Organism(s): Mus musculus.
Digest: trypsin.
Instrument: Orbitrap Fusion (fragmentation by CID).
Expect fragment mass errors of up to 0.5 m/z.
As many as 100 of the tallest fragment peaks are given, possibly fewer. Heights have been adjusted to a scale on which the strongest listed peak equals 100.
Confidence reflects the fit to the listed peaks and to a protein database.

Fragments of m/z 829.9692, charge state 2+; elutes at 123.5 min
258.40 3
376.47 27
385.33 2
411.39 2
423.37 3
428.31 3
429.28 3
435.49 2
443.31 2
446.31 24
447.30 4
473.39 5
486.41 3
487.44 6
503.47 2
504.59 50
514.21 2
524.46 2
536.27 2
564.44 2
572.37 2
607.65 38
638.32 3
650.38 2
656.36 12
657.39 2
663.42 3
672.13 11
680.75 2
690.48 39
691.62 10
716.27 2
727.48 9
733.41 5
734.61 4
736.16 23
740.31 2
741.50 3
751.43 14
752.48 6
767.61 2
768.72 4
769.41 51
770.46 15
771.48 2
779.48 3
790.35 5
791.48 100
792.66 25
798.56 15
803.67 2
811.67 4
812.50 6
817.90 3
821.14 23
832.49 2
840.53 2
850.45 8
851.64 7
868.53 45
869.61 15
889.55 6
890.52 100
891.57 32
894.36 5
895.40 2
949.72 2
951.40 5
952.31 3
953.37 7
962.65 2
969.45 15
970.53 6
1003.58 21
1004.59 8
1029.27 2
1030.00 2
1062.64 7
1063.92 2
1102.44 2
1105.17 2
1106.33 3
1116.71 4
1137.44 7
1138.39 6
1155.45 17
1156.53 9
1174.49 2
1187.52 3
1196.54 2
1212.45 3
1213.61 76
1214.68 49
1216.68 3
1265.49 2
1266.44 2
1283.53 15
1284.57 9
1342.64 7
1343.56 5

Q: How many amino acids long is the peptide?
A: 12 amino acid residues.

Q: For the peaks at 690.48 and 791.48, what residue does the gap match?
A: Here the gap is 101.00, a match for threonine (T) with its residue mass of 101.05.

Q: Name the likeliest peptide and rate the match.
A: TSQEPLIVTWQK(tmt)
Chance of being right: 0.99

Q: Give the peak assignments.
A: 376.47 -> y1, 428.31 -> b4-H2O, 446.31 -> b4, 447.30 -> b4 13C, 486.41 -> y2-H2O, 504.59 -> y2, 607.65 -> y8 2+, 638.32 -> b6-H2O, 656.36 -> b6, 657.39 -> b6 13C, 672.13 -> y9 2+, 690.48 -> y3, 691.62 -> y3 13C, 736.16 -> y10 2+, 751.43 -> b7-H2O, 769.41 -> b7, 770.46 -> b7 13C, 791.48 -> y4, 792.66 -> y4 13C, 821.14 -> precursor-H2O 2+, 850.45 -> b8-H2O, 868.53 -> b8, 869.61 -> b8 13C, 890.52 -> y5, 891.57 -> y5 13C, 969.45 -> b9, 970.53 -> b9 13C, 1003.58 -> y6, 1004.59 -> y6 13C, 1116.71 -> y7, 1155.45 -> b10, 1156.53 -> b10 13C, 1213.61 -> y8, 1214.68 -> y8 13C, 1283.53 -> b11, 1284.57 -> b11 13C

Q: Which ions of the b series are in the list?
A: b4, b6, b7, b8, b9, b10 and b11.

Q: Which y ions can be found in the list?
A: y1, y2, y3, y4, y5, y6, y7, y8, y9 and y10.